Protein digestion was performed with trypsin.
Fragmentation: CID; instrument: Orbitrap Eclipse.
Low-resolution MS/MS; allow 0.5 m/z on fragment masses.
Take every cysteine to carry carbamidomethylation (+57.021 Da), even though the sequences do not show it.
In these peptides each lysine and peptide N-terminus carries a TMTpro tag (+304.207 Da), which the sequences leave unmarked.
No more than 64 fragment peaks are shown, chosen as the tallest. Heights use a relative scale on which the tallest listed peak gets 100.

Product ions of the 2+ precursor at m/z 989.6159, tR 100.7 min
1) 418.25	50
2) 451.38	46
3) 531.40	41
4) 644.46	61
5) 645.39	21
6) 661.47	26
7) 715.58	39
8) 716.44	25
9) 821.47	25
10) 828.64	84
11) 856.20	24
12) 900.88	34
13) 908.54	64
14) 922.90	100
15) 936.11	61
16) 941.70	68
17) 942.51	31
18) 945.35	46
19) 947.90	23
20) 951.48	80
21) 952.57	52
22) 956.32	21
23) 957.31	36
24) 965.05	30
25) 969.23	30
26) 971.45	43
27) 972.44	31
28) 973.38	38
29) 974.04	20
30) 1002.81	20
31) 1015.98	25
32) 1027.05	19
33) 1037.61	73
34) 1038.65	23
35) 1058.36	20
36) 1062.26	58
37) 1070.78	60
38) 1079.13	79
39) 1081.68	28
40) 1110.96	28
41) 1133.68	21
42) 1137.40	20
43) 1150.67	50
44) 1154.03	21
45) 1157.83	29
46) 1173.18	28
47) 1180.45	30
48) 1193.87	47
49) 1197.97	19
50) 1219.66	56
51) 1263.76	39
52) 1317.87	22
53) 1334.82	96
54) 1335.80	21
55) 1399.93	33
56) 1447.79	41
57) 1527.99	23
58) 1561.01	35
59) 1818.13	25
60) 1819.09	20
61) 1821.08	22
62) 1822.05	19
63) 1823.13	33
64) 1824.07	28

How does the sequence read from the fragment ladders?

The neutral mass of the precursor (m/z 989.6159, 2+) is 1977.217 Da.

y ions, from the C-terminus, starting at water plus a proton (19.018):
y1 451.38: +432.36 = K(+304.21)
y ion 821.47: +370.09 = an unassigned stretch
y ion 908.54: +87.07 = S
y ion 1037.61: +129.07 = E
y ion 1150.67: +113.06 = L/I
y ion 1263.76: +113.09 = L/I
y ion 1334.82: +71.06 = A
y ion 1447.79: +112.97 = L/I
y ion 1561.01: +113.22 = L/I
What remains between the final y ion and the whole peptide (MH+)? 417.21 = L/I with the terminal +304.21

We read the b series from the N-terminus, starting from a proton (1.007):
b1 418.25: +417.24 = L/I with the terminal +304.21
b2 531.40: +113.15 = L/I
b3 644.46: +113.06 = L/I
b4 715.58: +71.12 = A
b5 828.64: +113.06 = L/I
b6 941.70: +113.06 = L/I
b7 1070.78: +129.08 = E
b8 1157.83: +87.05 = S
b10 1399.93: +242.10 = a mass that would fit E + L/I, or N + Q
b11 1527.99: +128.06 = Q
Step from the final b ion to the whole peptide (MH+ - H2O): 432.22 = K(+304.21)

Combined: LLLALLES[242.10 Da]QK. These steps give only the mass of each gap. Any L could be I.

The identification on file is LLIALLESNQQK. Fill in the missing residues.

The gap of 242.10 is NQ, calculated 242.102.
Peptide mass: 1977.212 Da (calculated).

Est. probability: 0.99
Fragment ions: 1334.82 (y9), 828.64 (b5), 1037.61 (y6), 941.70 (b6), 908.54 (y5), 644.46 (b3), 1070.78 (b7), 1150.67 (y7), 418.25 (b1), 451.38 (y1), 531.40 (b2), 1447.79 (y10), 715.58 (b4), 1263.76 (y8), 1561.01 (y11), 1399.93 (b10), 942.51 (b6 iso1), 1157.83 (b8), 821.47 (y4), 1038.65 (y6 iso1), 1527.99 (b11), 1317.87 (y9-NH3), 1133.68 (y7-NH3), 1335.80 (y9 iso1), 645.39 (b3 iso1)